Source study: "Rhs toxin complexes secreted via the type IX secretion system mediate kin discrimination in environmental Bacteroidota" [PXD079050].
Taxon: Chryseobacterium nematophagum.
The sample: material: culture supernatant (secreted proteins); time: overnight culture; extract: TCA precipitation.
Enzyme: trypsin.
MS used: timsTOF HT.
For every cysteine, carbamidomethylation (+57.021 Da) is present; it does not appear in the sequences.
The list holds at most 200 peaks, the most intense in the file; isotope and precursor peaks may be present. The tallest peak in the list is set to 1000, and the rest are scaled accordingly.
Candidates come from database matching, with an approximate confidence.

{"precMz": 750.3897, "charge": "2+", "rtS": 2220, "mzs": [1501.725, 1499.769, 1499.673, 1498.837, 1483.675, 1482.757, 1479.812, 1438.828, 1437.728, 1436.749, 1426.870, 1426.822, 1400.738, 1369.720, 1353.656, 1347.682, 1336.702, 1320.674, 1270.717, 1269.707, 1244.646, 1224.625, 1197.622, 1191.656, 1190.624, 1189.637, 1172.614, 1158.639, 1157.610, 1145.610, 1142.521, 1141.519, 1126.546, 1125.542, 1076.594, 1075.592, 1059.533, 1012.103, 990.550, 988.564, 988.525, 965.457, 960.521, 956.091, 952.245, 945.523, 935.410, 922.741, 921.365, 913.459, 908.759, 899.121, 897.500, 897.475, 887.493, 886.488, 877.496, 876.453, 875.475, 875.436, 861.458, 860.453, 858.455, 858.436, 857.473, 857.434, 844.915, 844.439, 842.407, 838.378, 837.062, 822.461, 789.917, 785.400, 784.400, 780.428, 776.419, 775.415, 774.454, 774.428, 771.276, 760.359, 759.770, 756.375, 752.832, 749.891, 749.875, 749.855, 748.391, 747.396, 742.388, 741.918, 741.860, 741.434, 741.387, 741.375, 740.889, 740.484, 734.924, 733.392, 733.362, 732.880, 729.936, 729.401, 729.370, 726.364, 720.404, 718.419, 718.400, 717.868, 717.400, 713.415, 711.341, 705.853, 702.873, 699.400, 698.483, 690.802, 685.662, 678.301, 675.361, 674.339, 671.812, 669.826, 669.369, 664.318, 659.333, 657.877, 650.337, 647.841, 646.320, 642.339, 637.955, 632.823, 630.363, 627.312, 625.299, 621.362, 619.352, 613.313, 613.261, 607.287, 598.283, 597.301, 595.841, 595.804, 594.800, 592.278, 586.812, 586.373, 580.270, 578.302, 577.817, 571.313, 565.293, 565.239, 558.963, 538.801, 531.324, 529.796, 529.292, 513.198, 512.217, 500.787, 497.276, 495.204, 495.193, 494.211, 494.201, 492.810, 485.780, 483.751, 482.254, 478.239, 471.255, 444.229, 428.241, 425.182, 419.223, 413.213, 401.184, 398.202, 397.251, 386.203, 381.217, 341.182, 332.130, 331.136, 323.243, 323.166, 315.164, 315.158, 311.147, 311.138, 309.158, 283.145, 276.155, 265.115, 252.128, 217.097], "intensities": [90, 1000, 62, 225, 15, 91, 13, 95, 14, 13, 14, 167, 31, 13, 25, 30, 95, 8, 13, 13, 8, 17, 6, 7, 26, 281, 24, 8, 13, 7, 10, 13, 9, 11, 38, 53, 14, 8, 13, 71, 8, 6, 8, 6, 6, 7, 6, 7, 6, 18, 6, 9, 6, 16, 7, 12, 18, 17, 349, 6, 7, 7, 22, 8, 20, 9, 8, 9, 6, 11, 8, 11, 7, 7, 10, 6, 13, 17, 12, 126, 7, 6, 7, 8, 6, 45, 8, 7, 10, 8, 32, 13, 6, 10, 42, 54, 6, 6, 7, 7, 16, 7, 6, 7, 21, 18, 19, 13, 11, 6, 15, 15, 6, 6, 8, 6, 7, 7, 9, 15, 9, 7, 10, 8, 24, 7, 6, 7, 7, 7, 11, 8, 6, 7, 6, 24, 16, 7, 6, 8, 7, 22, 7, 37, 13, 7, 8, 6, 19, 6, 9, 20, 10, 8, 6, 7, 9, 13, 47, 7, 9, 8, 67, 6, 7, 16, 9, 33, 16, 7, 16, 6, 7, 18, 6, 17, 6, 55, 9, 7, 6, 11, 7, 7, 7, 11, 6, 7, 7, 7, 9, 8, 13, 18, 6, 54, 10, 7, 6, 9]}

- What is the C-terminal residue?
  Lysine (K).

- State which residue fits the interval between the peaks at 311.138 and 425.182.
  Spacing 114.044 -> asparagine (N), residue mass 114.043.

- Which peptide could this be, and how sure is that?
  YFNSITGWRVEK
Estimated probability: 0.99

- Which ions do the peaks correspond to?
  276.155 → y2 +EK
531.324 → y4 +RV
717.400 → y5 +W
774.428 → y6 +G
875.475 → y7 +T
988.564 → y8 +I
1075.592 → y9 +S
1189.637 → y10 +N
1336.702 → y11 +F
311.138 → b2 +YF
425.182 → b3 +N
512.217 → b4 +S
625.299 → b5 +I
1125.542 → b9
1224.625 → b10 +V
1353.656 → b11 +E
699.400 → y5-H2O
857.473 → y7-H2O
858.455 → y7-NH3
485.780 → y8-H2O++
529.292 → y9-H2O++
1172.614 → y10-NH3
586.812 → y10-NH3++
494.201 → b4-H2O
495.193 → b4-NH3
607.287 → b5-H2O
283.145 → a2
597.301 → a5
741.375 → prec-H2O++
1499.769 → prec
529.796 → y9-H2O++ M+1
718.400 → y5 M+1
1076.594 → y9 M+1
1126.546 → b9 M+1

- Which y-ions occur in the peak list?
  y2, y4, y5, y6, y7, y8, y9, y10 and y11.

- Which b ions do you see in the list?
  b2, b3, b4, b5, b9, b10 and b11.

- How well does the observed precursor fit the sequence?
  Referenced to the computed m/z of 750.3857, the error is +5.3 ppm.

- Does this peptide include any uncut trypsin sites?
  Missed cleavages: 1; C-terminal to R9.